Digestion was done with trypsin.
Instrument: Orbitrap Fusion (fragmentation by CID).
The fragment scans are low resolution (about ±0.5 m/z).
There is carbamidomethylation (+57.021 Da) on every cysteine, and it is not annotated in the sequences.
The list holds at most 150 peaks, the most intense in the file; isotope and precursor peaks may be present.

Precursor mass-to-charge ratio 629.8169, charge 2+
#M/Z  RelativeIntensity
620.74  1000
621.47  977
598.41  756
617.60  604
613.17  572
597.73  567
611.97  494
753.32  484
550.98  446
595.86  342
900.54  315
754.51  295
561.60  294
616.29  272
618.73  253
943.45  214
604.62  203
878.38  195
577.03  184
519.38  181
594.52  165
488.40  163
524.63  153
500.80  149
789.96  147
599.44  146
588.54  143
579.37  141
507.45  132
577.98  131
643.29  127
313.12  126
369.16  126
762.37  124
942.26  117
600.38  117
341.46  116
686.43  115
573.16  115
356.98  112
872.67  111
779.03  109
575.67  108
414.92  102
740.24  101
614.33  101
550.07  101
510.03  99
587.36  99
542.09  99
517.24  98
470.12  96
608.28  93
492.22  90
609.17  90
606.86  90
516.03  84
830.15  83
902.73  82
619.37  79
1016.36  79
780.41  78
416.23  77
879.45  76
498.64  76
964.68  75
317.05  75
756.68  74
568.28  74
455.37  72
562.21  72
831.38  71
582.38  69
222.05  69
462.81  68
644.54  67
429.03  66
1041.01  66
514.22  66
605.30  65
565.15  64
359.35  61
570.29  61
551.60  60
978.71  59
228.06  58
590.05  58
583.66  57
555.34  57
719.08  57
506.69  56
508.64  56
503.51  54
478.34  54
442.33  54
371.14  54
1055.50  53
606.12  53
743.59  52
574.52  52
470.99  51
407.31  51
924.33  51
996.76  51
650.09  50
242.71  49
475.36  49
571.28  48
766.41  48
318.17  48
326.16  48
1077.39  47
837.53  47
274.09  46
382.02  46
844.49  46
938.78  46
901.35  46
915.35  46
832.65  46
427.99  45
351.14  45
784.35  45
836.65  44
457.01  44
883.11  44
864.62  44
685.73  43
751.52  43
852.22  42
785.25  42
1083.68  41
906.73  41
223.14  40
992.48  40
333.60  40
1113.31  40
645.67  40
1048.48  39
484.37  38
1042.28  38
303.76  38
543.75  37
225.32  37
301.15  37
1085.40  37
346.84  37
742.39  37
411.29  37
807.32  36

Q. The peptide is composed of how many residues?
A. 12 amino acid residues.

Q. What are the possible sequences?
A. GTSLM(+15.99)HPSDVAK
Match probability: 0.99

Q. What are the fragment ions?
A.
m/z 228.06: b3-H2O
m/z 359.35: b4
m/z 478.34: a5
m/z 507.45: y9^2+
m/z 519.38: y5
m/z 550.98: y10^2+
m/z 616.29: y6
m/z 620.74: parent-H2O^2+
m/z 643.29: b6
m/z 740.24: b7
m/z 753.32: y7
m/z 754.51: y7 isotope
m/z 900.54: y8
m/z 901.35: y8 isotope
m/z 942.26: b9

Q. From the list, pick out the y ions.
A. y5, y6, y7, y8, y9 and y10.

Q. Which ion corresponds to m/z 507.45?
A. That's y9^2+ at m/z 507.45, in other words the last 9 residues (LMHPSDVAK), charge 2+.

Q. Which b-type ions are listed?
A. b4, b6, b7 and b9.

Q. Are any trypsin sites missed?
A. Zero.